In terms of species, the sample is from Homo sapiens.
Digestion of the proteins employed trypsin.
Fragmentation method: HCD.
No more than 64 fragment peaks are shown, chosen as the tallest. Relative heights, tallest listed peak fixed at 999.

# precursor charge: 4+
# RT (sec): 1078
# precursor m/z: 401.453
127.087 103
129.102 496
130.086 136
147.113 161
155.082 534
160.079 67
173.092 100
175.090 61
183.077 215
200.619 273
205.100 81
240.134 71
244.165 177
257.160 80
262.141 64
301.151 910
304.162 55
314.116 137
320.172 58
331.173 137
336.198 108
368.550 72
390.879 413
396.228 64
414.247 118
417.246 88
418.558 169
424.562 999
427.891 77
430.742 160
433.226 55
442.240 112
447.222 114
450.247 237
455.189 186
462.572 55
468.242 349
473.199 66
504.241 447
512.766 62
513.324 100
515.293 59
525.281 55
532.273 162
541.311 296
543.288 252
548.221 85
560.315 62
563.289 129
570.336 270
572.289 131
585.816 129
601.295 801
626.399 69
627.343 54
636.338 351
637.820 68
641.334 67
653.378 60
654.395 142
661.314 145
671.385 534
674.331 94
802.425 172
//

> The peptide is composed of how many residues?
Peptide length = 15 residues.

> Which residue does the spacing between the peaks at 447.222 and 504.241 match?
Observed difference: 57.019. Matching residue: glycine (G). Residue mass: 57.021.

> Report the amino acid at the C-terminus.
Residue: lysine (K).

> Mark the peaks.
147.113 is y1 +K; 262.141 is y2 +D; 447.222 is y4 +GQ; 504.241 is y5 +G; 601.295 is y6 +P; 301.151 is y6^2+; 585.816 is y11^2+; 390.879 is y11^3+; 636.338 is y12^2+ +T; 424.562 is y12^3+; 468.242 is y13^3+ +M; 129.102 is y1-18; 130.086 is y1-17; 183.077 is b2-18; 314.116 is b3-18; 173.092 is a2; 127.087 is PG-28 internal; 155.082 is PG internal; 414.247 is TGRV internal; 442.240 is GRVE internal; 455.189 is PGGQD internal

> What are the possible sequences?
EAMTGRVEKPGGQDK (confidence 99%)

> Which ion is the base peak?
m/z 424.562 represents y12^3+, namely the last 12 residues (TGRVEKPGGQDK), charge 3+.